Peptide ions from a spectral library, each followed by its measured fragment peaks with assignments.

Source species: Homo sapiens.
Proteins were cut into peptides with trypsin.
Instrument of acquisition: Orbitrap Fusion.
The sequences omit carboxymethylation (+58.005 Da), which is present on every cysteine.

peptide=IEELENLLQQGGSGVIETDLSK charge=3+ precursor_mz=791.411
mz=110.896 int=11
mz=133.520 int=10
mz=136.076 int=11
mz=141.255 int=12
mz=144.101 int=10
mz=147.114 int=14 y1
mz=148.278 int=10
mz=173.128 int=14
mz=184.338 int=12
mz=203.501 int=15
mz=215.139 int=49 a2
mz=234.145 int=29 y2
mz=242.149 int=27 int. LQ
mz=243.134 int=64 b2
mz=339.166 int=16
mz=372.179 int=37 b3
mz=462.256 int=25 y4
mz=482.411 int=23
mz=482.500 int=23
mz=513.263 int=14
mz=563.308 int=35 y5
mz=581.294 int=20
mz=692.347 int=82 y6
mz=700.849 int=20 y14-H2O^2+
mz=701.347 int=21 y14-NH3^2+
mz=711.322 int=17 b6-NH3
mz=728.347 int=47 b6
mz=805.436 int=100 y7
mz=824.402 int=36 b7-NH3
mz=841.438 int=62 b7
mz=904.488 int=18 y8
mz=925.468 int=33
mz=961.522 int=44 y9
mz=999.138 int=17
mz=1015.533 int=17
mz=1105.578 int=29 y11
mz=1162.606 int=68 y12
Certainty: very high

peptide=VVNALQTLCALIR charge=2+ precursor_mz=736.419
mz=112.373 int=14
mz=112.917 int=10
mz=114.790 int=11
mz=120.080 int=14
mz=133.886 int=11
mz=138.917 int=12
mz=171.149 int=31 a2
mz=173.467 int=100
mz=175.119 int=18 y1
mz=186.089 int=19 int. NA
mz=201.125 int=17
mz=260.999 int=15
mz=285.925 int=15
mz=299.173 int=16 int. NAL
mz=313.189 int=27 b3
mz=355.129 int=16
mz=384.226 int=22 b4
mz=479.715 int=17
mz=480.823 int=17
mz=564.202 int=26
mz=565.208 int=55
mz=633.334 int=18
mz=746.426 int=29 y6
mz=847.474 int=49 y7
mz=975.534 int=75 y8
mz=1088.620 int=49 y9
mz=1089.645 int=26
Certainty: very high

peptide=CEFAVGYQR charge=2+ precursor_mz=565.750
mz=115.002 int=7
mz=120.080 int=33 immonium F
mz=129.102 int=46
mz=129.436 int=9
mz=136.075 int=19 immonium Y
mz=142.086 int=11
mz=147.113 int=32
mz=173.128 int=32
mz=173.466 int=18
mz=175.119 int=19 y1
mz=182.552 int=10
mz=185.165 int=97
mz=187.108 int=53
mz=200.140 int=24
mz=201.124 int=21
mz=213.160 int=50
mz=218.150 int=46
mz=231.814 int=11
mz=243.137 int=14
mz=263.071 int=30 a2
mz=291.065 int=60 b2
mz=298.140 int=36
mz=329.182 int=13
mz=347.195 int=22
mz=415.221 int=13
mz=420.125 int=12 b3-H2O
mz=438.135 int=14 b3
mz=450.250 int=21
mz=459.252 int=14
mz=474.914 int=13
mz=480.348 int=13
mz=480.441 int=13
mz=480.579 int=15
mz=487.330 int=18
mz=503.285 int=63
mz=515.793 int=37
mz=523.265 int=73 y4
mz=602.352 int=66
mz=622.334 int=43 y5
mz=627.377 int=17
mz=628.344 int=20
mz=641.265 int=12
mz=693.372 int=41 y6
mz=756.390 int=19
mz=788.451 int=34
mz=840.434 int=33 y7
mz=910.987 int=13
mz=917.498 int=100
mz=1030.576 int=22
Certainty: very high